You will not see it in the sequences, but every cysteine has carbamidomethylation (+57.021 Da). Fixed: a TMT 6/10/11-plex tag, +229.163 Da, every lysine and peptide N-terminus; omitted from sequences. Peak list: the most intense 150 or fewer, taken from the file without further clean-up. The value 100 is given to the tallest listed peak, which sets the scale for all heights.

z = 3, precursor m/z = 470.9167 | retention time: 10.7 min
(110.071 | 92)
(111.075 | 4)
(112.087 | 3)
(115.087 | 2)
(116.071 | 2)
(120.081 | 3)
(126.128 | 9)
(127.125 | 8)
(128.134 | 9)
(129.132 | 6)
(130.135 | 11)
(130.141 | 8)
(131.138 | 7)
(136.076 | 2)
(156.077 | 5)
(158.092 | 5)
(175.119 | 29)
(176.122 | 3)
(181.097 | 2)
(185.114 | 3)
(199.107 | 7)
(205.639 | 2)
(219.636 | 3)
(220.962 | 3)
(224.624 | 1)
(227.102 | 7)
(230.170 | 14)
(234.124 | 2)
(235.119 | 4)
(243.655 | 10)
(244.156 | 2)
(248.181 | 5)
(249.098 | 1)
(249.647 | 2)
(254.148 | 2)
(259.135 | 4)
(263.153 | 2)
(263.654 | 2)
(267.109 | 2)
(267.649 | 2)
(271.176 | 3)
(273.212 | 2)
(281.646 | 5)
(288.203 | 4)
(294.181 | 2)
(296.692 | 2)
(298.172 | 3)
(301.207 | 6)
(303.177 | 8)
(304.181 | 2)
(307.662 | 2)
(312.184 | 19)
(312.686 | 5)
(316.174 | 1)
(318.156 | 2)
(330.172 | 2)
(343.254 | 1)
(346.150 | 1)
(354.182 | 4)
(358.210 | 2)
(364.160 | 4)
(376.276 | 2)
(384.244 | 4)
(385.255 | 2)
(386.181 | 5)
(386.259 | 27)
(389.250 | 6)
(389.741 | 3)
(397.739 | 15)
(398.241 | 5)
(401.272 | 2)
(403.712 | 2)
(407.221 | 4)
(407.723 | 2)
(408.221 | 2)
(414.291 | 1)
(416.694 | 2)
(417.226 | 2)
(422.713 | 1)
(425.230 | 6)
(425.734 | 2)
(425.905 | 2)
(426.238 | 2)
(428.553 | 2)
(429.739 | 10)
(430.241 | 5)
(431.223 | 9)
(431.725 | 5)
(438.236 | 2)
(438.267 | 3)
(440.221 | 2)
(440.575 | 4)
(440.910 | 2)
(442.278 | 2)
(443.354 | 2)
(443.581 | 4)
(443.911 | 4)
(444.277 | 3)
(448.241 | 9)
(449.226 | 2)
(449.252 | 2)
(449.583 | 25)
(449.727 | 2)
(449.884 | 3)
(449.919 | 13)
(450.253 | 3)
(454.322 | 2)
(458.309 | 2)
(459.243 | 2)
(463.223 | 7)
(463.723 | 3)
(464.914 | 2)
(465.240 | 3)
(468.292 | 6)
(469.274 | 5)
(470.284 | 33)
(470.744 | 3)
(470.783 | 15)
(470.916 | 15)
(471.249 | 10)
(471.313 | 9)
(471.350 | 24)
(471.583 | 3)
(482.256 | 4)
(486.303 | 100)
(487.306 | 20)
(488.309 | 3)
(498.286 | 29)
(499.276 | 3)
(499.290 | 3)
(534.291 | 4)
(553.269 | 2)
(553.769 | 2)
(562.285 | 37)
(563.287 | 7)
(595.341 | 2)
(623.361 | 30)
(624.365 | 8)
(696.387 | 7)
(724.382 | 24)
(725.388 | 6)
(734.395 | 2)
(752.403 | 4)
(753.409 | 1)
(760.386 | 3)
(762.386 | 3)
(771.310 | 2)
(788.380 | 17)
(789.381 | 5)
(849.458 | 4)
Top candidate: AM[+15.9949]NPEHPTIR (0.99)
Modified residues: oxidation on M2 | Elemental formula: C57[13C]4H100N17[15N]O18S | Theoretical neutral mass: 1409.7288 Da | Error: -0.4 ppm | Intensity explained: 69% | Measured neutral mass: 1409.728 Da | Order taken from the database: none
Annotated peaks: 175.119 y1, 288.203 y2, 389.250 y3, 486.303 y4, 243.655 y4^2, 623.361 y5, 312.184 y5^2, 752.403 y6, 849.458 y7, 425.230 y7^2, 482.256 y8^2, 301.207 b1, 448.241 b2, 562.285 b3, 788.380 b5, 463.223 b6^2, 158.092 y1-17, 271.176 y2-17, 468.292 y4-18, 469.274 y4-17, 303.177 y5-18^2, 734.395 y6-18, 384.244 b2-64, 498.286 b3-64, 595.341 b4-64, 724.382 b5-64, 553.269 b8-18^2, 273.212 a1, 534.291 a3, 760.386 a5, 449.583 precursor-64^3, 464.914 precursor-18^3, 465.240 precursor-17^3, 470.916 precursor^3, 181.097 int(PT-18), 199.107 int(PT), 227.102 int(PE), 235.119 int(HP), 249.098 int(EH-18), 267.109 int(EH), 346.150 int(PEH-18), 364.160 int(PEH), 449.252 int(HPTI), 110.071 imm(H), 112.087 imm(R-17), 230.170 cleaved tag, 126.128 reporter, 127.125 reporter, 128.134 reporter, 129.132 reporter, 130.135 reporter, 130.141 reporter, 131.138 reporter, 111.075 imm(H) isotope, 176.122 y1 isotope, 244.156 y4^2 isotope, 312.686 y5^2 isotope, 425.734 y7^2 isotope, 426.238 y7^2 2nd isotope, 449.919 precursor-64^3 isotope, 450.253 precursor-64^3 2nd isotope, 463.723 b6^2 isotope, 471.249 precursor^3 isotope, 471.583 precursor^3 2nd isotope, 487.306 y4 isotope, 488.309 y4 2nd isotope, 499.290 b3-64 isotope, 553.769 b8-18^2 isotope, 563.287 b3 isotope, 624.365 y5 isotope, 725.388 b5-64 isotope, 753.409 y6 isotope, 789.381 b5 isotope

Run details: Organism: Oceanidesulfovibrio marinus. Conditions of this sample: run type: fraction series; strain: CS1; material: cells. Protein cleavage by trypsin. MS/MS on Q Exactive Plus, fragmentation by HCD.